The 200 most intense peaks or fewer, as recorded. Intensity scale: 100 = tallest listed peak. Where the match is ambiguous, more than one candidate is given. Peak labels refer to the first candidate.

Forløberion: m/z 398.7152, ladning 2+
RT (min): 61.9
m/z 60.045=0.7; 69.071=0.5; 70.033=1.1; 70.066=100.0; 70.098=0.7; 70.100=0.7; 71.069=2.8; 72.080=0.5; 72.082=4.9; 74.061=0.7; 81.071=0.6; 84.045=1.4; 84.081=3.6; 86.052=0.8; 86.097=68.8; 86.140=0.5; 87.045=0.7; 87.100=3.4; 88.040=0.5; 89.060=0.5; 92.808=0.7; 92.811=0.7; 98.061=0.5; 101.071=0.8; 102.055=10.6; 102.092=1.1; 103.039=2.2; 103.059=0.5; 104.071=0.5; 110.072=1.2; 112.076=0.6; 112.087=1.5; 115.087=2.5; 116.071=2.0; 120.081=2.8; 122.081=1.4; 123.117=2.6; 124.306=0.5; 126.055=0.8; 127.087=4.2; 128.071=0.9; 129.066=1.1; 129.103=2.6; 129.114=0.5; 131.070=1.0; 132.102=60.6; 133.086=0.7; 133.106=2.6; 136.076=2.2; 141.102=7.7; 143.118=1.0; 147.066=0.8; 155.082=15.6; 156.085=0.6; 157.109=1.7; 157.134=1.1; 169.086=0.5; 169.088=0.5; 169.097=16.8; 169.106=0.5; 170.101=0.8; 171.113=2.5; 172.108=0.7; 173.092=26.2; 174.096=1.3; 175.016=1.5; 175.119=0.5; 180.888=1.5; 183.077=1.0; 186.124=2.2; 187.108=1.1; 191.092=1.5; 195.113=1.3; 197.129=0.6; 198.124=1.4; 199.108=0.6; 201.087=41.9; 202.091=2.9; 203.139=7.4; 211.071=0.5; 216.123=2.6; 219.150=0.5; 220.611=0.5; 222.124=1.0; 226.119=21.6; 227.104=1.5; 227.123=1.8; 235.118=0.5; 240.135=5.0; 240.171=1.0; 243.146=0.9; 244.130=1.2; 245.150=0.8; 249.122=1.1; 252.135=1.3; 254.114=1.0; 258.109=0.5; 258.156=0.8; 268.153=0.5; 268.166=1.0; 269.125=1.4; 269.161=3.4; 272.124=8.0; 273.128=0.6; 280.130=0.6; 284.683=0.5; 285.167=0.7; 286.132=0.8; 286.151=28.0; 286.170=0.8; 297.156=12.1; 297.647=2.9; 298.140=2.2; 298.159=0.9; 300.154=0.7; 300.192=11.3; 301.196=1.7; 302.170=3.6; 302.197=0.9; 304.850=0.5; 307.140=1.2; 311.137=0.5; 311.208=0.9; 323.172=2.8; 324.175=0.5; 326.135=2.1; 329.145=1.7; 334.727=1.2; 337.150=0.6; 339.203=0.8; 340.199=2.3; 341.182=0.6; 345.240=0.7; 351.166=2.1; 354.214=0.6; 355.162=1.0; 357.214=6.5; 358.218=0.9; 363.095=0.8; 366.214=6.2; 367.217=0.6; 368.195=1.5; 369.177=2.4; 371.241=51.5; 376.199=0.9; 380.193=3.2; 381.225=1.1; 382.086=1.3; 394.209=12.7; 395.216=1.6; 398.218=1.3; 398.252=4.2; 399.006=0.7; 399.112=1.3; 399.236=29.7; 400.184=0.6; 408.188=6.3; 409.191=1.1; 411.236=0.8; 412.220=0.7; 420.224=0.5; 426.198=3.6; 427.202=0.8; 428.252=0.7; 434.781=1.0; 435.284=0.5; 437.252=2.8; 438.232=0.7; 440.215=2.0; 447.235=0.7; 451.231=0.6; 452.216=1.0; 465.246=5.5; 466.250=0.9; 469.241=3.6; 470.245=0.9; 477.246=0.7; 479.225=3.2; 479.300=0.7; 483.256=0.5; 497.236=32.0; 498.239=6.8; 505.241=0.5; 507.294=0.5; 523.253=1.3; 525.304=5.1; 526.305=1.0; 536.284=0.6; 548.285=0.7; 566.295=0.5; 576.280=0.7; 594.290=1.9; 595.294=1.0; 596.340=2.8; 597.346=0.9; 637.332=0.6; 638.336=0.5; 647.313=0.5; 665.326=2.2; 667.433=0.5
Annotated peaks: 132.102 [y1], 203.139 [y2], 300.192 [y3], 357.214 [y4], 428.252 [y5], 525.304 [y6], 596.340 [y7], 201.087 [b2], 272.124 [b3], 369.177 [b4], 440.215 [b5], 497.236 [b6], 594.290 [b7], 665.326 [b8], 339.203 [y4-H2O], 183.077 [b2-H2O], 254.114 [b3-H2O], 351.166 [b4-H2O], 479.225 [b6-H2O], 576.280 [b7-H2O], 647.313 [b8-H2O], 173.092 [a2], 244.130 [a3], 341.182 [a4], 412.220 [a5], 469.241 [a6], 566.295 [a7], 637.332 [a8], 101.071 [internal AG-CO], 127.087 [internal GP-CO], 129.066 [internal AG], 141.102 [internal AP-CO], 155.082 [internal GP], 169.097 [internal AP], 226.119 [internal PAG], 240.135 [internal APA], 280.130 [internal EAP-H2O], 297.156 [internal APAG], 298.140 [internal EAP], 323.172 [internal PAGP], 394.209 [internal PAGPA], 70.066 [Imm-P], 84.045 [Imm-E-H2O], 86.097 [Imm-L/I], 102.055 [Imm-E], 71.069 [Imm-P isotope], 87.100 [Imm-L/I isotope], 103.059 [Imm-E isotope], 133.106 [y1 isotope], 156.085 [internal GP isotope], 170.101 [internal AP isotope], 174.096 [a2 isotope], 202.091 [b2 isotope], 227.123 [internal PAG isotope], 273.128 [b3 isotope], 298.159 [internal APAG isotope], 301.196 [y3 isotope], 324.175 [internal PAGP isotope], 358.218 [y4 isotope], 395.216 [internal PAGPA isotope], 470.245 [a6 isotope], 498.239 [b6 isotope], 526.305 [y6 isotope], 595.294 [b7 isotope], 597.346 [y7 isotope], 638.336 [a8 isotope]
Interpretation: AEAPAGPAL
Est. probability: 99%
Molecular formula: C35H57N9O12
Mass error: +4.0 ppm
Backbone bonds with an ion: 7 of 8
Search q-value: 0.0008
Protein match: Nuclear cap-binding protein subunit 3 (NCBP3, Q53F19)
Position in protein: 13-21
Neutral mass: 795.416 Da

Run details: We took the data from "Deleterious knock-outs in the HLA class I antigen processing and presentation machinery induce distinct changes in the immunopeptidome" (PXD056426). Biological source: Homo sapiens. Sample conditions: strain: HAP1; material: cultured cells; extract: HLA class I immunopeptides (W6/32 immunoprecipitation). Undigested sample; no protease applied. Spectra were recorded on Q Exactive HF using HCD fragmentation.